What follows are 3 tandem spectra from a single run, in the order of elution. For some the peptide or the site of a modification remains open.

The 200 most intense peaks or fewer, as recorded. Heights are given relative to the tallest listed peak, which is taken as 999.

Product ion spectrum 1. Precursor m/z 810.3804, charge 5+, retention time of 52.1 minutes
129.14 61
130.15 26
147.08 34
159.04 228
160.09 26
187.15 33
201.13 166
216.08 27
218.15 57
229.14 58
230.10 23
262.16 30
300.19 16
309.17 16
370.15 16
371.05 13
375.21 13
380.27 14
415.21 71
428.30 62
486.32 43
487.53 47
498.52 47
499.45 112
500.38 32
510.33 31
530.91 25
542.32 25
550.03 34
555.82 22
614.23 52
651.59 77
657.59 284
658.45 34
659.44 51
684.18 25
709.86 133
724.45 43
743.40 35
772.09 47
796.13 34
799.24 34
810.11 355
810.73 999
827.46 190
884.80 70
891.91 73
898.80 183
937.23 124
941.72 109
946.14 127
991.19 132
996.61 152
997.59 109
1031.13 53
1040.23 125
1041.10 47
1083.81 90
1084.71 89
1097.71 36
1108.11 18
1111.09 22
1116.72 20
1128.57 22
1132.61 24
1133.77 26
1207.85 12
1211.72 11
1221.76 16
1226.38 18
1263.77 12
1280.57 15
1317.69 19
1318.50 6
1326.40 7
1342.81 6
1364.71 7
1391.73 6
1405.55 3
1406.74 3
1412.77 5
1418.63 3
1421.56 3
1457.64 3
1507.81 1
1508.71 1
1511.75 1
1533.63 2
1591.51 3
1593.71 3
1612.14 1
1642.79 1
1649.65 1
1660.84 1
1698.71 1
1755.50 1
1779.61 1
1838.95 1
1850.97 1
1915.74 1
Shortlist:
  DLWASKS[Phospho]DNEETLGRPAQPPNAGESPHSPGVEDAPIAK - favoured
  DLWAS[Phospho]KSDNEETLGRPAQPPNAGESPHSPGVEDAPIAK - outside chance
Taxon: Mus musculus; Neutral mass: 4046.866 Da
Peak identities, assuming the first: y(1)-H2O 129.14, y(1) 147.08, imm. W 159.04, a(2) 201.13, y(2) 218.15, b(2) 229.14, b(3) 415.21, y(4) 428.30, b(4) 486.32, y(5) 499.45, y(11)²⁺ 542.32, y(20)³⁺ 657.59, y(13)²⁺ 659.44, y(7) 743.40, y(16)²⁺ 796.13, y(25)³⁺ 827.46, y(27)³⁺ 898.80, y(19)²⁺ 937.23, y(28)³⁺ 941.72, b(18)-H3PO4²⁺ 991.19, y(10) 996.61, y(10)+i 997.59, b(18)-H2O²⁺ 1031.13, b(18)²⁺ 1040.23, y(11) 1083.81, y(32)³⁺ 1116.72, b(10)-H3PO4 1128.57, y(23)²⁺ 1133.77, y(24)²⁺ 1211.72, b(10) 1226.38, y(13) 1317.69, y(13)+i 1318.50

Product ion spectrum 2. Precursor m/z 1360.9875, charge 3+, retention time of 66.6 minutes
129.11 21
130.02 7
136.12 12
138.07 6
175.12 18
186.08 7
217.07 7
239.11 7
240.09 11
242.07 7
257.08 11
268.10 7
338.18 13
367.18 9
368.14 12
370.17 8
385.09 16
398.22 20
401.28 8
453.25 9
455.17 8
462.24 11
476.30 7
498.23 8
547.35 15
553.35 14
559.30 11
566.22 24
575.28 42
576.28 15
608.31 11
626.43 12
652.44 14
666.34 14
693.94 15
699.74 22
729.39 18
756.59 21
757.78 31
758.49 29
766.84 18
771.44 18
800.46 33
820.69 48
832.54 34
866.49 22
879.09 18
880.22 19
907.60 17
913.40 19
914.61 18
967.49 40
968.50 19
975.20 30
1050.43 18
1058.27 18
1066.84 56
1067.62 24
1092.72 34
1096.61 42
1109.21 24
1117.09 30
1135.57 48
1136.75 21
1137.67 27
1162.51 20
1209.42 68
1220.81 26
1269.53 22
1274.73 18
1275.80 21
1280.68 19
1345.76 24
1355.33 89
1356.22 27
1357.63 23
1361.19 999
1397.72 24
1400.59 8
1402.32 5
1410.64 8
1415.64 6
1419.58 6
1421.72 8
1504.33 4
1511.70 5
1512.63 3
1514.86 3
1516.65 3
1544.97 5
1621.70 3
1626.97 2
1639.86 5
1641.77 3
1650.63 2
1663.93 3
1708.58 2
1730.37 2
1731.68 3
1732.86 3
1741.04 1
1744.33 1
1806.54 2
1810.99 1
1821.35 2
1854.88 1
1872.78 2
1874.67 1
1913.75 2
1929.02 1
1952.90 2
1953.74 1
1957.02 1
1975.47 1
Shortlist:
  RPSYAPPPTPAPATQMPSTPGFVGYNPYSHLAYNNYR picked at isotope +1 - probable
Taxon: Mus musculus; Neutral mass: 4079.941 Da (M+1 peak); Order taken from the database: R1-A5, P6-T9, P10-A11, P12-A13, T14-Q15, P17-S18, P20-V23, G24-Y25, P27-Y28
Peak identities: a(1) 129.11, imm. Y 136.12, y(1) 175.12, y(2) 338.18, a(4) 476.30, y(4) 566.22, b(5) 575.28, b(5)+i 576.28, b(13)²⁺ 652.44, y(5) 729.39, y(12)²⁺ 756.59, b(15)²⁺ 766.84, y(6) 800.46, b(16)²⁺ 832.54, y(7) 913.40, b(9) 967.49, b(9)+i 968.50, b(19)²⁺ 975.20, y(8) 1050.43, y(18)²⁺ 1066.84, y(19)²⁺ 1117.09, b(11) 1135.57, b(11)+i 1136.75, y(9) 1137.67, y(21)²⁺ 1209.42, y(22)²⁺ 1274.73, y(11) 1397.72, y(25)-H2O²⁺ 1415.64, y(12) 1511.70, y(12)+i 1512.63, b(15)-H2O 1514.86, b(16) 1663.93, y(14) 1731.68, y(14)+i 1732.86

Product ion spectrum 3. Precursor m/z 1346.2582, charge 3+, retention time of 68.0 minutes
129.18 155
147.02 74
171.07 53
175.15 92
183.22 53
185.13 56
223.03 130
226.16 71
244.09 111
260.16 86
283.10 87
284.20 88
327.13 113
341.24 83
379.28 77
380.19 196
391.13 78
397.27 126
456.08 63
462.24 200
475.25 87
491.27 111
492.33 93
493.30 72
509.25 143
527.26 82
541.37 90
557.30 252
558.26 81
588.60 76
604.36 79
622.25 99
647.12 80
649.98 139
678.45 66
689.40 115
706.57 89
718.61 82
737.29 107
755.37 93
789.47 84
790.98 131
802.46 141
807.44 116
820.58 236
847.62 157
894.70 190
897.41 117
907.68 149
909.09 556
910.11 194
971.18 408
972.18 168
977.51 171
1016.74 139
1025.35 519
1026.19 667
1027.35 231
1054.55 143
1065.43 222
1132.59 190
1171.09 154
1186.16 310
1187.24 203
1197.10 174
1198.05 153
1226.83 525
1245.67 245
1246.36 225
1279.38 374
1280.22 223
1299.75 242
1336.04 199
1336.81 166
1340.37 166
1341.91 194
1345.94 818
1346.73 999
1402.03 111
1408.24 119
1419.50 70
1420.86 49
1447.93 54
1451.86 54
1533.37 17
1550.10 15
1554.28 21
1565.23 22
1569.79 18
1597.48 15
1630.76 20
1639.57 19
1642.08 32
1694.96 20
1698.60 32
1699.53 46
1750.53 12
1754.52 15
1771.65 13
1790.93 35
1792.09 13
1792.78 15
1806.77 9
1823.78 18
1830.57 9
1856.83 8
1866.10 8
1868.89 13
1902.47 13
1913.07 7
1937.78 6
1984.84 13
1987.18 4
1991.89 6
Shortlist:
  LSTGPALDSEYSEEFQEDDTQSEKEQDAVETDAMIK picked at isotope +1 - favoured
  LSTGPALDSEYSEEFQEDDTQSEKEQ[Deamidated]DAVETDAMIK - outside chance
Neutral mass: 4035.753 Da (M+1 peak)
Peak identities, assuming the first: y(1)-H2O 129.18, y(1) 147.02, b(2)-H2O 183.22, y(2) 260.16, b(3)-H2O 284.20, b(4)-H2O 341.24, y(3) 391.13, b(5) 456.08, y(4) 462.24, b(6)-H2O 509.25, b(6) 527.26, b(7)-H2O 622.25, y(6) 678.45, y(19)³⁺ 718.61, b(8)-H2O 737.29, b(8) 755.37, y(7)-H2O 789.47, y(7) 807.44, b(10) 971.18, b(10)+i 972.18, y(9) 977.51, y(27)³⁺ 1065.43, y(32)³⁺ 1226.83, y(33)³⁺ 1245.67, y(22)²⁺ or y(34)³⁺ 1279.38, y(24)²⁺ 1408.24, y(25)²⁺ 1451.86, y(26)²⁺ 1533.37, y(27)²⁺ 1597.48, y(29)²⁺ 1698.60, y(31)²⁺ 1790.93

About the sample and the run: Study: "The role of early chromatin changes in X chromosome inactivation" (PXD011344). Organism(s): Mus musculus. The digest was prepared with trypsin. Instrument: Orbitrap Fusion (fragmentation by HCD). Low-resolution MS/MS; allow 0.5 m/z on fragment masses.